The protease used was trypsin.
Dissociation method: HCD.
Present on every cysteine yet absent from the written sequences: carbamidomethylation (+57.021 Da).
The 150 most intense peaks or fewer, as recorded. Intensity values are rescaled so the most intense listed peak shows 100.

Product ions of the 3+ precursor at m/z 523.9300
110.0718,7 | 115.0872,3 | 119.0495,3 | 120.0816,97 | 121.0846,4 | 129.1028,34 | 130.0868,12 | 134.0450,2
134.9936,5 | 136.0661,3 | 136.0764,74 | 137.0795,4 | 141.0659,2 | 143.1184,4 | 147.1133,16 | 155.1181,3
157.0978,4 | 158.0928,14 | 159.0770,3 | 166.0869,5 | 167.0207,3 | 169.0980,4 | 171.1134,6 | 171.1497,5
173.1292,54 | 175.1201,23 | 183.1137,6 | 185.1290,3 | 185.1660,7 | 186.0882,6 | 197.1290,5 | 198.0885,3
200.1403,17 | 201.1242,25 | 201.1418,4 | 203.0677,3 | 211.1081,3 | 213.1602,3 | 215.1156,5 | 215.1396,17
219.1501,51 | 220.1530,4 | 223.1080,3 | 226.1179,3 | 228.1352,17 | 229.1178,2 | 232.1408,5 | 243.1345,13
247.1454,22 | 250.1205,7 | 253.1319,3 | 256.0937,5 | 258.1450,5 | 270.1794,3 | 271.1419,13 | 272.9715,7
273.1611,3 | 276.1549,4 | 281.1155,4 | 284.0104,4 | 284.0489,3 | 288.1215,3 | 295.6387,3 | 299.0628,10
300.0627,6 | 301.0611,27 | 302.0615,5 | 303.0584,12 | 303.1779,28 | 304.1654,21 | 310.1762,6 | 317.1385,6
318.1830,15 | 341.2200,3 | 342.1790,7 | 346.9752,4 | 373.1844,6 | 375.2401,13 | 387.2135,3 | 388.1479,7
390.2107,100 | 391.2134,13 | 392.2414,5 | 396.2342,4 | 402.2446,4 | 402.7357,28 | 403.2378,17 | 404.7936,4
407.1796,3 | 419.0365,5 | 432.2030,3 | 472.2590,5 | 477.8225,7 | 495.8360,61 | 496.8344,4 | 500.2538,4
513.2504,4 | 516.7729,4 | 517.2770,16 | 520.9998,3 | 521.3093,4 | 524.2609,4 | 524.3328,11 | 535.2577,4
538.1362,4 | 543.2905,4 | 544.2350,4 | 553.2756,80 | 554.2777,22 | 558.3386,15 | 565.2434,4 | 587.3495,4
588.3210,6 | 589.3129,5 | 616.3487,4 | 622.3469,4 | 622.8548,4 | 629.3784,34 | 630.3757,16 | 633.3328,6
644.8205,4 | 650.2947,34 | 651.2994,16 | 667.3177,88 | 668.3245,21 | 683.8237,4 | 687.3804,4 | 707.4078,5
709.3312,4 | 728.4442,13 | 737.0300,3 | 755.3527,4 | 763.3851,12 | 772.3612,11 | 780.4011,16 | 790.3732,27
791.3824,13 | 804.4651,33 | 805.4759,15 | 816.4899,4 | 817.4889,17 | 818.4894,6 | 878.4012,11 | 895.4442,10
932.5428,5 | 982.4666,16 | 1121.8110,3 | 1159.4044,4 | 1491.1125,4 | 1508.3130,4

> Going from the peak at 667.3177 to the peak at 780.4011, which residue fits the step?
Between the peaks lies a gap of 113.0834, matching leucine or isoleucine (L/I), for which the residue mass is 113.0841.

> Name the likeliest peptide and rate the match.
FVGVNASDINYSAGR
ID confidence: secure
Could also be: n/a

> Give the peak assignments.
m/z 120.0816: immonium F
m/z 121.0846: immonium F iso1
m/z 129.1028: VG-CO internal
m/z 136.0764: immonium Y
m/z 137.0795: immonium Y iso1
m/z 141.0659: AS-H2O internal
m/z 157.0978: VG internal
m/z 158.0928: y1-NH3
m/z 159.0770: AS internal
m/z 175.1201: y1
m/z 186.0882: NA internal
m/z 200.1403: IN-CO internal
m/z 201.1242: DI-CO internal
m/z 201.1418: IN-CO internal iso1
m/z 203.0677: SD internal
m/z 215.1156: y2-NH3
m/z 219.1501: a2
m/z 220.1530: a2 iso1
m/z 228.1352: IN internal
m/z 229.1178: DI internal
m/z 232.1408: y2
m/z 247.1454: b2
m/z 271.1419: GVN internal
m/z 303.1779: y3
m/z 304.1654: b3
m/z 342.1790: GVNA internal
m/z 373.1844: y4-NH3
m/z 388.1479: NASD internal
m/z 390.2107: y4
m/z 391.2134: y4 iso1
m/z 500.2538: b5-NH3
m/z 517.2770: b5
m/z 535.2577: y5-H2O
m/z 553.2756: y5
m/z 554.2777: y5 iso1
m/z 588.3210: b6
m/z 650.2947: y6-NH3
m/z 651.2994: y6-NH3 iso1
m/z 667.3177: y6
m/z 668.3245: y6 iso1
m/z 763.3851: y7-NH3
m/z 772.3612: b8-H2O
m/z 780.4011: y7
m/z 790.3732: b8
m/z 791.3824: b8 iso1
m/z 878.4012: y8-NH3
m/z 982.4666: y9

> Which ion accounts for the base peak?
The ion y4 gives the peak at m/z 390.2107; it corresponds to the last 4 residues (SAGR), charge 1+.

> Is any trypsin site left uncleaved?
Missed sites: 0.

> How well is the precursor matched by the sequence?
The theoretical value, m/z 523.9267, yields a relative error of +6.3 ppm.